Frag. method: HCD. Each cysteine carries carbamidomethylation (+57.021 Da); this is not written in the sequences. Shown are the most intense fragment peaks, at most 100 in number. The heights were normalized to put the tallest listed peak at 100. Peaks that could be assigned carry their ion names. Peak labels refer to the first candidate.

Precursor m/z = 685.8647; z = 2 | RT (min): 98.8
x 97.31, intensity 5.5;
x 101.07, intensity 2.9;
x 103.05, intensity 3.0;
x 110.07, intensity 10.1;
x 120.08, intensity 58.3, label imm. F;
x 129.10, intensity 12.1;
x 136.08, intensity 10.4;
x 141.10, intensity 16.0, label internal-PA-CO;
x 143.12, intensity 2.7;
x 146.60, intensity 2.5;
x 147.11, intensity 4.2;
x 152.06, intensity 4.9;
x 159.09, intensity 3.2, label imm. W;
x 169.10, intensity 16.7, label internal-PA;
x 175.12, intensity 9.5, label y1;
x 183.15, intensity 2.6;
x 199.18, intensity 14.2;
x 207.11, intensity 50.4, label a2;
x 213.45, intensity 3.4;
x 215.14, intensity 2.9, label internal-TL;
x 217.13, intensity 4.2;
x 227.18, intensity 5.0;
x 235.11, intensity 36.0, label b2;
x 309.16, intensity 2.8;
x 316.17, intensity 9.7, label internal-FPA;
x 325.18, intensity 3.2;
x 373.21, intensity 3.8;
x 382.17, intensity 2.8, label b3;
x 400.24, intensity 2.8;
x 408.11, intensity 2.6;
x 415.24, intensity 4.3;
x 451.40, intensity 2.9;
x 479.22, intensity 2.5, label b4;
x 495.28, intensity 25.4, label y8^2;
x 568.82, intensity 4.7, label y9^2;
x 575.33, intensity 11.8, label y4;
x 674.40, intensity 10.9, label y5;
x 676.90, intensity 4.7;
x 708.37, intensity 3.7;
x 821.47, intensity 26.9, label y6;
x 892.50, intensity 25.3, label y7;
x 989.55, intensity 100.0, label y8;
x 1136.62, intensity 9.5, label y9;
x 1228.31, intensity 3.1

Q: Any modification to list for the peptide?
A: None.

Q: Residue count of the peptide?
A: 11 residues in total.

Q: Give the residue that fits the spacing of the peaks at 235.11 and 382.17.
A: The gap equals 147.06 and corresponds to phenylalanine (F), which has a residue mass of 147.07.

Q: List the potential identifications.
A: SFFPAFVWTLR (prob. 99%)

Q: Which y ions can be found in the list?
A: y1, y4, y5, y6, y7, y8 and y9.

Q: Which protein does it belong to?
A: Guanylate-binding protein 2 (GBP2, P32456), residues 171 to 181.

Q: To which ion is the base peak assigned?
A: That's y8 at m/z 989.55, in other words the last 8 residues (PAFVWTLR), charge 1+.

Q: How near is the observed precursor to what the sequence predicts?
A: The calculated m/z equals 685.8664; accordingly, the error equals -2.5 ppm.